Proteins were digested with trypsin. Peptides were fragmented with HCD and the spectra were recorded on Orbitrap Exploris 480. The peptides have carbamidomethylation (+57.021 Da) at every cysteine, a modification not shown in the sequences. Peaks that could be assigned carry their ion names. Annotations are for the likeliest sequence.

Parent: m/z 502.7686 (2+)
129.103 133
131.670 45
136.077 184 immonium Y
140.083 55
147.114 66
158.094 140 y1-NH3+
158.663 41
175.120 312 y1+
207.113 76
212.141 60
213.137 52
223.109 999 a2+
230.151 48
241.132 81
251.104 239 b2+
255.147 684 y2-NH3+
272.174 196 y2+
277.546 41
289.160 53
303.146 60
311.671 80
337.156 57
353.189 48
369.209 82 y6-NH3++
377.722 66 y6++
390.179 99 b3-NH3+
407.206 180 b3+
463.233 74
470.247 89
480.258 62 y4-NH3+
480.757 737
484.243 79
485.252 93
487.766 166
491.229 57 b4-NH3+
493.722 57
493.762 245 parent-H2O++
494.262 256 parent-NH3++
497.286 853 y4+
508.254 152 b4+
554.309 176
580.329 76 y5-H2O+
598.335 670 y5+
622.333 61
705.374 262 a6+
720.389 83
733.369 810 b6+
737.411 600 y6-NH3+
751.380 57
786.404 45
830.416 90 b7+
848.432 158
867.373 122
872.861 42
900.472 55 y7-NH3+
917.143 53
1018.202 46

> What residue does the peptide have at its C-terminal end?
R, arginine.

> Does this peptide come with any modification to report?
No.

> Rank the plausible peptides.
SYRTPQPR [0.98]

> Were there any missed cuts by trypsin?
Missed cleavages: 1; C-terminal to R3.

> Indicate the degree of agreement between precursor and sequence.
The m/z should be 502.7672 in theory, so the error is +2.7 ppm.

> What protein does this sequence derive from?
Histone deacetylase (LOC113496752, A0A7E5VU84), residues 437 to 444; number of other genes with the same peptide: 1.